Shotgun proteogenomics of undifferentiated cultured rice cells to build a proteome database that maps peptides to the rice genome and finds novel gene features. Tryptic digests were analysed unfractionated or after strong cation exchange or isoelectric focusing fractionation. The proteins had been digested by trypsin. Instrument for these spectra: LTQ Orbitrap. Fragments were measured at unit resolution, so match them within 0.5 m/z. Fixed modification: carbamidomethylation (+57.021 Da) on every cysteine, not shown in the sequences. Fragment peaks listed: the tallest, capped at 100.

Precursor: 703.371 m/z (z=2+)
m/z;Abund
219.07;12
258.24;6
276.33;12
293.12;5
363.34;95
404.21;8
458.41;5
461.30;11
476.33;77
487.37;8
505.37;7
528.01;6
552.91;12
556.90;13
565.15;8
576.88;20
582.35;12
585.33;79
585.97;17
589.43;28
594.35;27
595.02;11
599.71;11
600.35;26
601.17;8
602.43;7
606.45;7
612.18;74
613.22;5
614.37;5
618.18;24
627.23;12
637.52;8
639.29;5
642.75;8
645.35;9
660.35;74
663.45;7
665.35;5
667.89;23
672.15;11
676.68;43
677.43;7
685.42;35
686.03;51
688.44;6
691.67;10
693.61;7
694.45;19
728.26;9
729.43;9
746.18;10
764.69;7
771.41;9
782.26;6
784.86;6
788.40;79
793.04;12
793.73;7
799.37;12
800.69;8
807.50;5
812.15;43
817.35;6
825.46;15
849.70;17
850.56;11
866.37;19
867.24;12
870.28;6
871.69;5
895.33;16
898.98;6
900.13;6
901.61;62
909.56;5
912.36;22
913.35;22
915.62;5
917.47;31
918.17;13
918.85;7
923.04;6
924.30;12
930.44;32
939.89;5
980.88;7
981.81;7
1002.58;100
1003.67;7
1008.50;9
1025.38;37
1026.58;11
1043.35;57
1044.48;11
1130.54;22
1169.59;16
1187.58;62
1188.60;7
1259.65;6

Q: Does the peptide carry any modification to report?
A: No, none.

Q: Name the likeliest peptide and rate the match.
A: SMGQTLQALLSEK [very high, 99%]

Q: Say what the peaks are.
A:
- b2, 219.07
- y2 or b3, 276.33
- y3, 363.34
- b4, 404.21
- y4, 476.33
- y5, 589.43
- y11²⁺, 594.35
- b6-H2O, 600.35
- b6, 618.18
- y6, 660.35
- p-H2O²⁺, 694.45
- b7-H2O, 728.26
- b7, 746.18
- y7-NH3, 771.41
- y7, 788.40
- b8-H2O, 799.37
- b8, 817.35
- y8, 901.61
- b9-H2O, 912.36
- b9, 930.44
- y9, 1002.58
- y9 13C, 1003.67
- b10, 1043.35
- b10 13C, 1044.48
- y10 or b11, 1130.54
- y11-H2O, 1169.59
- y11, 1187.58
- y11 13C, 1188.60
- b12, 1259.65